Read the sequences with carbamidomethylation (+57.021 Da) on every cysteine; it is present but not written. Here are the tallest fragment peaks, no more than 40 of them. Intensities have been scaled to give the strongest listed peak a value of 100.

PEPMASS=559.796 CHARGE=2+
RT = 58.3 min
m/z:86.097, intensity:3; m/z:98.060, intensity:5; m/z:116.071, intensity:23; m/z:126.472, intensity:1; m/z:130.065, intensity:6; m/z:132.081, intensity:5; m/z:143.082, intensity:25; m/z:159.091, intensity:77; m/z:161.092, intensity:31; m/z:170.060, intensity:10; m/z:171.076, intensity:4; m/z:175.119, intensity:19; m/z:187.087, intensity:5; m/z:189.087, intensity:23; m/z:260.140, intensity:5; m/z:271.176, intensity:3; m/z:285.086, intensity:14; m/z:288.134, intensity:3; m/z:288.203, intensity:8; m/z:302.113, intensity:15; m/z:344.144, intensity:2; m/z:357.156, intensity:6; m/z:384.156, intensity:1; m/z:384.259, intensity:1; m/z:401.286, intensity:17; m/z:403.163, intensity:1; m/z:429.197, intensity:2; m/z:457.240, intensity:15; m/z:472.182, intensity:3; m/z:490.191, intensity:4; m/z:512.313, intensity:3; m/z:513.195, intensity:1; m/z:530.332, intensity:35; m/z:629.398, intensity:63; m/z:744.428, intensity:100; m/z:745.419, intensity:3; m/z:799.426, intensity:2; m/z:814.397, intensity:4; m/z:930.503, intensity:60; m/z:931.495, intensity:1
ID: STWDVELIR (very strong)
Matched intensity: 82% | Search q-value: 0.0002 | Species: Sordaria macrospora | Precursor neutral mass: 1117.577 Da
Fragment annotation: L/I immonium at 86.10, W immonium at 159.09, a2 at 161.09, b2-18 at 171.08, y1 at 175.12, b2 at 189.09, int(TW-28) at 260.14, y2-17 at 271.18, int(TW) at 288.13, y2 at 288.20, int(WD) at 302.11, int(DVE) at 344.14, b3-18 at 357.16, y3-17 at 384.26, y3 at 401.29, int(TWD) at 403.16, y7-17^2 at 457.24, b4-18 at 472.18, b4 at 490.19, y4-18 at 512.31, y4 at 530.33, y5 at 629.40, y6 at 744.43, y7 at 930.50

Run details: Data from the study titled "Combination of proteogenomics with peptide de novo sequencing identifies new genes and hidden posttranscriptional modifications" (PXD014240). Sample organism: Sordaria macrospora. Conditions of this sample: strain: R19027 (wild type); genotype: wild type; genome: PRJNA391581; material: mycelium; time: 7 days; medium: BMM liquid medium; method: trypsin digestion, pH 8. The protease used was trypsin.